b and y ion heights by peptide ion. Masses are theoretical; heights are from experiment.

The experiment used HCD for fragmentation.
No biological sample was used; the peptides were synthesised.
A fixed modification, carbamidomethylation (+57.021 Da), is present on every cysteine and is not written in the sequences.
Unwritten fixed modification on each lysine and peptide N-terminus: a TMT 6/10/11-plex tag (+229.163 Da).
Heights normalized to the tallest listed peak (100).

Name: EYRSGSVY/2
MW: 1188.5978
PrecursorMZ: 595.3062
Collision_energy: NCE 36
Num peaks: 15
182.081 53 y1
281.150 19 y2
359.213 40 b1
368.182 7 y3
383.208 12 b4 2+
411.719 10 b5 2+
455.235 86 b6 2+
504.769 53 b7 2+
522.276 23 b2
668.336 19 y6
678.377 3 b3
822.431 7 b5
831.400 100 y7
909.463 19 b6
1008.531 4 b7

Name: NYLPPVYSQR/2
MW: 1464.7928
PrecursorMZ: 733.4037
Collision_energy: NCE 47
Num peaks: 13
175.119 41 y1
303.178 7 y2
344.213 100 b1
390.210 6 y3
507.276 71 b2
553.273 5 y4
620.361 42 b3
652.341 1 y5
717.413 2 b4
749.394 7 y6
846.447 15 y7
959.531 2 y8
1122.594 1 y9

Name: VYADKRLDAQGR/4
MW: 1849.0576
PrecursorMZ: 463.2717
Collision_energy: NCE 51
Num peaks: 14
175.119 61 y1
232.140 25 y2
329.239 85 b1
360.199 14 y3
391.574 2 y8 3+
408.228 1 y7 2+
431.236 100 y4
473.950 3 b8 3+
492.302 50 b2
518.316 4 b5 2+
546.263 28 y5
563.339 17 b3
659.347 22 y6
678.366 30 b4

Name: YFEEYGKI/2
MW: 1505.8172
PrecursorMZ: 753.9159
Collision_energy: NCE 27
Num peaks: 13
393.234 64 b1
489.360 9 y2
540.302 29 b2
546.381 38 y3
669.345 39 b3
688.369 100 b7 2+
709.445 52 y4
798.387 46 b4
838.487 36 y5
961.450 20 b5
967.530 23 y6
1018.472 5 b6
1114.598 56 y7

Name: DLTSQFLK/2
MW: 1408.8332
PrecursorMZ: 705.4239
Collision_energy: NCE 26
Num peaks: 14
345.197 85 b1
376.276 100 y1
458.281 56 b2
489.360 48 y2
559.329 55 b3
636.428 54 y3
646.361 25 b4
764.487 19 y4
774.419 47 b5
851.519 58 y5
921.488 47 b6
952.567 62 y6
1034.572 47 b7
1065.651 45 y7

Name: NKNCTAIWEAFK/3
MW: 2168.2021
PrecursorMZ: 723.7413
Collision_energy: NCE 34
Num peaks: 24
344.213 3 b1
351.239 3 b2 2+
376.276 27 y1
408.261 4 b3 2+
488.276 10 b4 2+
523.344 27 y2
538.800 38 b5 2+
574.318 100 b6 2+
594.381 40 y3
630.860 70 b7 2+
701.471 1 b2
723.424 43 y4
723.900 36 b8 2+
788.421 21 b9 2+
823.940 8 b10 2+
897.474 2 b11 2+
909.503 27 y5
913.505 1 y11 2+
1022.587 6 y6
1076.592 2 b5
1093.624 3 y7
1147.629 5 b6
1194.672 1 y8
1260.714 4 b7

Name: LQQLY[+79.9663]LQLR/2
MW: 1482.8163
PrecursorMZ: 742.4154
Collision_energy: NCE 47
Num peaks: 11
175.119 100 y1
288.203 23 y2
343.254 57 b1
416.262 13 y3
471.313 59 b2
529.346 14 y4
599.371 87 b3
712.456 50 b4
772.375 5 y5
885.459 4 y6
955.485 17 b5

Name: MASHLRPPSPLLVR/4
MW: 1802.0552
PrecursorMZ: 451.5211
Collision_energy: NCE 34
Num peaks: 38
175.119 42 y1
194.139 2 y3 2+
274.187 26 y2
299.208 32 y5 2+
309.180 13 b6 3+
328.673 19 b4 2+
341.530 46 b7 3+
361.211 15 b1
373.881 5 b8 3+
385.215 3 b5 2+
387.271 100 y3
402.892 43 b9 3+
428.935 18 y11 3+
432.248 29 b2
435.243 8 b10 3+
439.777 8 y8 2+
457.945 2 y12 3+
463.266 21 b6 2+
472.938 2 b11 3+
481.625 1 y13 3+
500.355 53 y4
511.792 7 b7 2+
517.827 17 y9 2+
519.280 41 b3
560.318 1 b8 2+
574.369 46 y10 2+
597.408 43 y5
603.834 72 b9 2+
642.899 9 y11 2+
656.339 5 b4
684.440 5 y6
686.415 2 y12 2+
708.903 8 b11 2+
721.933 2 y13 2+
765.445 2 b12 2+
769.423 1 b5
781.493 2 y7
878.546 9 y8

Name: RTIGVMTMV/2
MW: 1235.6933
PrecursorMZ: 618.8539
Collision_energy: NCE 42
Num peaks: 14
118.086 16 y1
249.127 48 y2
329.216 63 b4 2+
378.750 71 b5 2+
386.271 23 b1
444.270 100 b6 2+
487.319 7 b2
494.794 57 b7 2+
560.314 11 b8 2+
600.403 9 b3
657.424 48 b4
756.493 68 b5
887.533 35 b6
988.581 18 b7

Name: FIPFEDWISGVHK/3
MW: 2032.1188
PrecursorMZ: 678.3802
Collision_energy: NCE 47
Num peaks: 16
257.171 30 y2 2+
335.216 2 y4 2+
376.276 58 y1
377.239 97 b1
378.732 3 y5 2+
490.323 100 b2
513.335 37 y2
587.375 3 b3
612.403 4 y3
669.424 6 y4
734.444 10 b4
756.457 15 y5
863.486 5 b5
869.541 2 y6
978.513 25 b6
1164.593 1 b7

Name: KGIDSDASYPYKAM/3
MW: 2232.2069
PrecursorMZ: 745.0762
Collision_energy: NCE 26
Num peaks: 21
379.270 5 b3 2+
419.738 37 y5 2+
436.784 65 b4 2+
480.300 3 b5 2+
501.270 10 y6 2+
537.813 52 b6 2+
544.786 1 y7 2+
573.332 18 b7 2+
578.353 7 y3
616.848 45 b8 2+
698.380 100 b9 2+
741.417 7 y4
746.906 5 b10 2+
828.438 4 b11 2+
838.469 57 y5
1001.533 5 y6
1088.565 4 y7
1159.602 7 y8
1232.689 2 b8
1361.661 5 y10
1395.752 2 b9

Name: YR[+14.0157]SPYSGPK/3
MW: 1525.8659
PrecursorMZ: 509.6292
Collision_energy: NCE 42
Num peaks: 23
237.168 51 y2 2+
265.679 7 y3 2+
282.179 21 b2 2+
325.695 16 b3 2+
374.221 7 b4 2+
376.276 70 y1
393.234 26 b1
439.253 5 y6 2+
455.753 8 b5 2+
473.328 87 y2
499.269 16 b6 2+
527.780 18 b7 2+
530.350 74 y3
563.350 3 b2
567.827 3 y8 2+
617.382 100 y4
650.382 3 b3
780.445 18 y5
877.498 20 y6
910.498 4 b5
964.530 7 y7
997.530 4 b6
1054.552 11 b7

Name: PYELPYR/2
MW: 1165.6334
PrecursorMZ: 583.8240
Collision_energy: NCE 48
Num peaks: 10
175.119 99 y1
327.223 3 b1
338.182 7 y2
435.235 30 y3
490.286 47 b2
548.319 30 y4
619.329 100 b3
677.362 4 y5
732.413 11 b4
840.425 2 y6

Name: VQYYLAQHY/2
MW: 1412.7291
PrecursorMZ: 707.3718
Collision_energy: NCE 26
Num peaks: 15
182.081 1 y1
319.140 65 y2
329.239 6 b1
447.199 5 y3
457.297 7 b2
518.236 6 y4
616.835 34 b8 2+
620.361 15 b3
631.320 3 y5
783.424 32 b4
896.508 36 b5
957.446 1 y7
967.545 49 b6
1085.505 3 y8
1095.604 100 b7